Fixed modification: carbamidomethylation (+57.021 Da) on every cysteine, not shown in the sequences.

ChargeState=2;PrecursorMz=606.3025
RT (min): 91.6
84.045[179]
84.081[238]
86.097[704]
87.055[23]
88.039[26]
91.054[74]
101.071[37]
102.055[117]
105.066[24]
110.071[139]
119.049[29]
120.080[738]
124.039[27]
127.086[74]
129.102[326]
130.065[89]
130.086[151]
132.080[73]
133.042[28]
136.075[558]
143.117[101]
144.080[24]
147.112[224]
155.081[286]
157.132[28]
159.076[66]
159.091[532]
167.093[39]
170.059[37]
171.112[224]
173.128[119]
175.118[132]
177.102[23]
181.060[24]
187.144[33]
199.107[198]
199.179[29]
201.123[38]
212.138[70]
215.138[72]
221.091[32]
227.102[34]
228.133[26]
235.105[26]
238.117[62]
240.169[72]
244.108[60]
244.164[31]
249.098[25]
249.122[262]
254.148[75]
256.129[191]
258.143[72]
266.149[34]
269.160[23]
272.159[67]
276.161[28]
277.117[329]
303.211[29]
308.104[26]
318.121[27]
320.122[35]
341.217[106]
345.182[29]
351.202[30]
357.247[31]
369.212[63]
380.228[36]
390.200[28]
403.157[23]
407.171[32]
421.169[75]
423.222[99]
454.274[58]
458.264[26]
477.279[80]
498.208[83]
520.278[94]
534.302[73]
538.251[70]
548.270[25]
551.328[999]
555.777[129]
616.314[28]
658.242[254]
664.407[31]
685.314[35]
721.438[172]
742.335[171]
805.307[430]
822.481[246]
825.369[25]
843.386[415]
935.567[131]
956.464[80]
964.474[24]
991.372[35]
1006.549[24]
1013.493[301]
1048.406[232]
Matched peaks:
- 147.112: y(1)+
- 423.222: y(3)+
- 538.251: y(4)+
- 685.314: y(5)+
- 742.335: y(6)+
- 843.386: y(7)+
- 956.464: y(8)+
- 1013.493: y(9)+
- 555.777: y(10)++
- 199.107: b(2)+
- 256.129: b(3)+
- 369.212: b(4)+
- 129.102: y(1)-H2O+
- 130.086: y(1)-NH3+
- 258.143: y(2)-H2O+
- 825.369: y(7)-H2O+
- 238.117: b(3)-H2O+
- 351.202: b(4)-H2O+
- 171.112: a(2)+
- 228.133: a(3)+
- 341.217: a(4)+
- 254.148: internal-GIT-H2O
- 272.159: internal-GIT
- 320.122: internal-GFD
- 421.169: internal-TGFD
- 84.045: immonium E-H2O
- 84.081: immonium K-NH3
- 86.097: immonium L/I
- 88.039: immonium D
- 102.055: immonium E
- 120.080: immonium F
ID: TPGITGFDFEK (99%)
Modifications: none
Elemental formula: C56H82N12O18
Theoretical neutral mass: 1210.5870 Da
Precursor error: +2.8 ppm
Bond coverage: 9 of 10
Order taken from the database: F9-E10

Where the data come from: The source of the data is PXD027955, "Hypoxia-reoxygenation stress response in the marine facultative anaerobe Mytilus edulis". The analysed material came from Mytilus edulis. The sample: material: digestive gland mitochondria; extract: phosphoprotein enrichment; treatment: hypoxia-reoxygenation (10 min anoxia, 15 min reoxygenation). enzyme=trypsin. Spectrometer: Q Exactive.